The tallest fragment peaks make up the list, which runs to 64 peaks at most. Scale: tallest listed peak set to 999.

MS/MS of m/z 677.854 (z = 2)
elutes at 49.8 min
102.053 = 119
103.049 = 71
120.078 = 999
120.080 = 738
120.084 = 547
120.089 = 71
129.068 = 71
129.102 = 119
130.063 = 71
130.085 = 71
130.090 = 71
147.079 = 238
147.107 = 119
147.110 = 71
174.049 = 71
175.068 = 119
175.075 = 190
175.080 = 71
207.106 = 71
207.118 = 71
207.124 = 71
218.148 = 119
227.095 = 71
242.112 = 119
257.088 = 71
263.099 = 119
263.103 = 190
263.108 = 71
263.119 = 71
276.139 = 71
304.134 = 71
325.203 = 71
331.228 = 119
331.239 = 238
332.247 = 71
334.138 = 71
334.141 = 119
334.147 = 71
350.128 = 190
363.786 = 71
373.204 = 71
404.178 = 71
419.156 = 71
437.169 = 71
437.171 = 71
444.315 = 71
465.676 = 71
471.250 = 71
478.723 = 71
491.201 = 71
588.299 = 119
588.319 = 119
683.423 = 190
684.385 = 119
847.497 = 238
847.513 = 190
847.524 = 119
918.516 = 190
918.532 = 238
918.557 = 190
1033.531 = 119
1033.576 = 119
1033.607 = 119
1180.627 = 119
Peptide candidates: {"SSFDAFQQILAK": "99%"}
Source protein: ADP/ATP translocase (QYE76_025315, A0AAD8RIC8); Measured neutral mass: 1353.693 Da
Explained peaks: 147.110 y1; 218.148 y2; 331.239 y3; 444.315 y4; 847.497 y7; 918.532 y8; 1033.576 y9; 1180.627 y10; 175.068 b2; 437.169 b4; 129.102 y1-H2O; 130.085 y1-NH3; 683.423 y6-NH3; 304.134 b3-H2O; 419.156 b4-H2O; 147.079 a2; 334.138 int(FDA); 350.128 int(SFD); 120.080 F immonium; 332.247 y3 iso1

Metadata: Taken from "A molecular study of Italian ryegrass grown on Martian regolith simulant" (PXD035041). Biological source: Lolium multiflorum. Italian ryegrass (Lolium multiflorum) was grown for 14 days on normal soil or on a Martian regolith simulant (MMS-1) to study molecular responses. Leaf and root proteomes were profiled in three biological replicates per condition, alongside gene expression, microscopy and soil analyses. Experimental condition: material: root. The proteins underwent trypsin digestion. Which instrument? TripleTOF 6600.